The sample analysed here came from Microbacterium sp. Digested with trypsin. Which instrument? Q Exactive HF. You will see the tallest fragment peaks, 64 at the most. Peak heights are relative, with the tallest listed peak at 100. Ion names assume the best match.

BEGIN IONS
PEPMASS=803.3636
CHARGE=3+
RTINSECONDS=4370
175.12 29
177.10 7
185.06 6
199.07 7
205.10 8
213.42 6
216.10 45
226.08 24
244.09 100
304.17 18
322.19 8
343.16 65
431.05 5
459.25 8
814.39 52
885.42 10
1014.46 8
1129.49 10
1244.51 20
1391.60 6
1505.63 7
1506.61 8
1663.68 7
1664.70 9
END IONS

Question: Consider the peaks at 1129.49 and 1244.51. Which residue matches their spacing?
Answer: That is a gap of 115.02, so it matches aspartate (D) (residue mass 115.03).

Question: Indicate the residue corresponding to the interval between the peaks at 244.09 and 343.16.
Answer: gap=99.07; residue=valine (V); residue mass=99.07

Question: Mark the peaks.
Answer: {"y1": 175.12, "y2": 322.19, "y3": 459.25, "y6": 814.39, "y7": 885.42, "y8": 1014.46, "y9": 1129.49, "y10": 1244.51, "y11": 1391.60, "y12": 1505.63, "y14": 1663.68, "b2": 244.09, "b3": 343.16, "b2-H2O": 226.08, "b14-NH3": 1506.61, "a2": 216.10, "int. GF-CO": 177.10, "int. GF": 205.10, "int. VGF": 304.17}

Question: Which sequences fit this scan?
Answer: NEVVGFVSANFDDEAPEEHFR
Assignment confidence: confident, 99%

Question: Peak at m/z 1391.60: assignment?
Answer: It is y11 at m/z 1391.60: the last 11 residues (FDDEAPEEHFR), charge 1+.

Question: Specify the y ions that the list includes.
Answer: y1, y2, y3, y6, y7, y8, y9, y10, y11, y12 and y14.